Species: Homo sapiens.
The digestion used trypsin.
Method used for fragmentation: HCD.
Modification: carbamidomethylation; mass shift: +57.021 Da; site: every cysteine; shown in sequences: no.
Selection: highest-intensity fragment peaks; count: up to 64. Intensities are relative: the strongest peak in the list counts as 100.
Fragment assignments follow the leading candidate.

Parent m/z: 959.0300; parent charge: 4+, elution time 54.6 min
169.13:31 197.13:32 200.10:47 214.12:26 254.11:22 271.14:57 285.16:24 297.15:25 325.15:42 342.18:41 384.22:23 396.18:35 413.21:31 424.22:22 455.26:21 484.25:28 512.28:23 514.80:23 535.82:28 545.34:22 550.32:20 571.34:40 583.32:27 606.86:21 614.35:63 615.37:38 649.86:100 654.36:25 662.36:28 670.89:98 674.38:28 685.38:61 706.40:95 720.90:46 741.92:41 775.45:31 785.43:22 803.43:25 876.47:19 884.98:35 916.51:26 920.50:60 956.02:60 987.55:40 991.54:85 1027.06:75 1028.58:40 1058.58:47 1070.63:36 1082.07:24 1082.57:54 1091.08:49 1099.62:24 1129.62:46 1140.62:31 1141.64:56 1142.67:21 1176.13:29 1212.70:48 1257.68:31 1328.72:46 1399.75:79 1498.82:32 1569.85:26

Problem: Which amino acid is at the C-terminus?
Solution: Lysine (K).

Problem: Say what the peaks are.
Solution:
b14 2+: 670.89
b15 2+: 706.40
y20 2+: 991.54
y13: 1399.75
y21 2+: 1027.06
y19 2+: 956.02
y18 2+: 920.50
int. AAQ: 271.14
y22-NH3 2+: 1082.57
y22 2+: 1091.08
b13: 1212.70
y9: 1058.58
int. AQ: 200.10
y10: 1129.62
y12: 1328.72
b16 2+: 741.92
int. AAQA: 342.18
y8: 987.55
b12 2+: 571.34
b11: 1070.63
y17 2+: 884.98
y14: 1498.82
int. PV: 197.13
b8: 775.45
y11: 1257.68
y23 2+: 1140.62
int. PV-CO: 169.13
y24 2+: 1176.13
b11 2+: 535.82
y5: 674.38
int. AAA: 214.12
y7: 916.51
y15: 1569.85
y6: 803.43
int. AAAA: 285.16
y22-H2O 2+: 1082.07
y15 2+: 785.43
y4: 545.34
b13 2+: 606.86
y17-NH3 2+: 876.47

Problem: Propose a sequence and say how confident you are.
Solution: LPVSLAGHPVVAAQAAAVQAAAAQAAVAAQAAALEQ(deam)LREK
Posterior probability: 0.99

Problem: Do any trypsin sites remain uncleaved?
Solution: 1, after R38.

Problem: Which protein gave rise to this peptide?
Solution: AT-rich interactive domain-containing protein 3A (ARID3A, Q99856), residues 413 to 452.